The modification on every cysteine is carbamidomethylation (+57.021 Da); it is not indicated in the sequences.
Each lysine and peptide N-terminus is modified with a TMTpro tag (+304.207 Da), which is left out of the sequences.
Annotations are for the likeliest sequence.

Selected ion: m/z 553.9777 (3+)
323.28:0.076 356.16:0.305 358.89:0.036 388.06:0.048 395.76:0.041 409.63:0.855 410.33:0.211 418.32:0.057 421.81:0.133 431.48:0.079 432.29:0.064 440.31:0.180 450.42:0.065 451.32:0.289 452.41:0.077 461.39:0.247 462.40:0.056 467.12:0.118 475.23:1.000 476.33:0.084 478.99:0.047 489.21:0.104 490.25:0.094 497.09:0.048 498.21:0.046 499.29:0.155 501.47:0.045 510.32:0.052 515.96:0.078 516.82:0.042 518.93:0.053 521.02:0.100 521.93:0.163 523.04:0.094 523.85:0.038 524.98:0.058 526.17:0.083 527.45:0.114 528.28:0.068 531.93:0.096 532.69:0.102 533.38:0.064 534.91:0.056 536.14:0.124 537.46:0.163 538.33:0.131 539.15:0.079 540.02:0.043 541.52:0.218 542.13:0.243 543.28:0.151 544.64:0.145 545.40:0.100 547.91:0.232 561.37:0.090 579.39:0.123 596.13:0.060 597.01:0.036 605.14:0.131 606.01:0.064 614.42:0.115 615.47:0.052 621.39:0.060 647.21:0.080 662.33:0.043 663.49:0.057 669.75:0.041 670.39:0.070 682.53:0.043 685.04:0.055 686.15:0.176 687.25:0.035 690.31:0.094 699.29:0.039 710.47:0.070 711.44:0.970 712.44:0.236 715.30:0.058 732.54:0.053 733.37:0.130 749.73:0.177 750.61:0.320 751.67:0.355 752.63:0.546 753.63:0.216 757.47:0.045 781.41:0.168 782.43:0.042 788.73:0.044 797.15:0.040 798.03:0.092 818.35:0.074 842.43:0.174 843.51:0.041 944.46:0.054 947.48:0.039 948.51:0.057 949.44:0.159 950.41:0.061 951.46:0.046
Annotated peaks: 356.16 (y3²⁺) | 409.63 (b4²⁺) | 421.81 (y4²⁺) | 451.32 (y1) | 452.41 (y1 M+1) | 475.23 (b5²⁺) | 614.42 (y2) | 615.47 (y2 M+1) | 662.33 (a3) | 690.31 (b3) | 711.44 (y3) | 712.44 (y3 M+1) | 818.35 (b4) | 842.43 (y4) | 843.51 (y4 M+1) | 949.44 (b5) | 950.41 (b5 M+1)
Candidate: THFQMPYK [99%]
Modifications: only the fixed ones; Molecular formula: C65[13C]14H120N14[15N]4O18S; Theoretical neutral mass: 1658.9100 Da; Precursor mass error: +0.8 ppm; Order not shown by the fragments: T1-F3

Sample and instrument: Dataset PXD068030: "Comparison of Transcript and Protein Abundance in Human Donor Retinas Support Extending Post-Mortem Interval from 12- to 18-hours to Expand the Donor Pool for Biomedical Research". Sample: Homo sapiens. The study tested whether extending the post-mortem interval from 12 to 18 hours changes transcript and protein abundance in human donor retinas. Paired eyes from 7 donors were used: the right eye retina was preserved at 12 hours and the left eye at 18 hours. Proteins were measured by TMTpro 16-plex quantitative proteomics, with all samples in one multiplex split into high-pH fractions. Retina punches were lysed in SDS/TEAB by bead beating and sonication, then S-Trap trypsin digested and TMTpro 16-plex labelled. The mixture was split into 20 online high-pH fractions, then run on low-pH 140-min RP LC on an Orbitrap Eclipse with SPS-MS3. Recorded for this sample: material: retina (macular punch inferior to fovea); mixed in multiplex: post-mortem interval 12 h and 18 h, 7 donors; fraction: high pH fraction 32% acetonitrile. Peptides were produced with trypsin as the protease. Spectra from Orbitrap Eclipse, fragmentation method CID. The fragment scans are low resolution (about ±0.5 m/z).